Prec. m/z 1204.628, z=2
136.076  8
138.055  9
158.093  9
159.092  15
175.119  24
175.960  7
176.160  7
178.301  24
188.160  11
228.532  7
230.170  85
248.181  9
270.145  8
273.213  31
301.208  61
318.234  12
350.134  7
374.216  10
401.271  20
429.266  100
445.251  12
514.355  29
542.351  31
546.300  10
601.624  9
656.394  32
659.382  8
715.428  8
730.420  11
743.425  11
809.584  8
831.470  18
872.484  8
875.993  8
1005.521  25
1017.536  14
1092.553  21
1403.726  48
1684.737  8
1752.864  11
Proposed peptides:
  [TMT6plex]-AQINSFDSLWGETALTAAAGR | 0.99
Modified residues: a TMT 6/10/11-plex tag on the N-terminus | Formula: C103[13C]4H167N28[15N]O34 | Monoisotopic mass: 2407.2335 Da | Matched intensity: 83% | Backbone bonds with an ion: 15 of 20 | Protein match: Protein TANC2 (Tanc2, A2A690) | Position in protein: 1024-1044 | Measured neutral mass: 2407.241 Da | Stretches of unproven order: F6-D7, L9-W10, G11-E12, A18-G20
What each peak is:
136.076  8 (none)
138.055  9 (none)
158.093  9 (y(1)-NH3)
159.092  15 (W immonium)
175.119  24 (y(1))
175.960  7 (none)
176.160  7 (none)
178.301  24 (none)
188.160  11 (none)
228.532  7 (none)
230.170  85 (intact tag)
248.181  9 (none)
270.145  8 (none)
273.213  31 (a(1))
301.208  61 (b(1))
318.234  12 (none)
350.134  7 (int. SFD)
374.216  10 (y(4))
401.271  20 (a(2))
429.266  100 (b(2))
445.251  12 (y(5))
514.355  29 (a(3))
542.351  31 (b(3))
546.300  10 (y(6))
601.624  9 (none)
656.394  32 (b(4))
659.382  8 (y(7))
715.428  8 (a(5))
730.420  11 (y(8))
743.425  11 (b(5))
809.584  8 (none)
831.470  18 (y(9))
872.484  8 (b(6)-H2O)
875.993  8 (none)
1005.521  25 (b(7))
1017.536  14 (y(11))
1092.553  21 (b(8))
1403.726  48 (y(14))
1684.737  8 (none)
1752.864  11 (y(17))

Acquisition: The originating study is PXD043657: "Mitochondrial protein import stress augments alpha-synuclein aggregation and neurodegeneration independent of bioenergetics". The sample was obtained from Mus musculus. Sample conditions: material: spinal cord, Triton X-100 insoluble fraction; extract: 0.5% Triton X-100 insoluble fraction. Protein cleavage by trypsin. Data acquired on Orbitrap Fusion Lumos.